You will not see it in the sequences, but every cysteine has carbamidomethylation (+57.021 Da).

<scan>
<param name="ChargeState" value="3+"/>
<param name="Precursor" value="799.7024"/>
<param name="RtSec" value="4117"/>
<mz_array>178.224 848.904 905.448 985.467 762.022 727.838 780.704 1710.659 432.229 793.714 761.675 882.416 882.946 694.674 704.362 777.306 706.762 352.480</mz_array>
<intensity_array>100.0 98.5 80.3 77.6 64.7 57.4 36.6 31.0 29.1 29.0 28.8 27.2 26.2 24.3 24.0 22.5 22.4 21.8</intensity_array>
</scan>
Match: [Gln->pyro-Glu]-QTSQCLK[GG]NLETFCEETRR
Confidence in the match: toss-up
Fragment annotation:
- y11²⁺, 727.838
- y12²⁺, 848.904
- y13²⁺, 905.448
- y14²⁺, 985.467
- p-H2O³⁺, 793.714

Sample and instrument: Taxon: Homo sapiens. Sample details: strain: HEK293T; material: cells; genotype: mysterin RZ finger mutant (H4509A) overexpression; extract: K-ε-GG ubiquitin remnant peptide enrichment. The peptides result from digestion with trypsin. Fragment spectra were generated by HCD and measured on Orbitrap Fusion Lumos.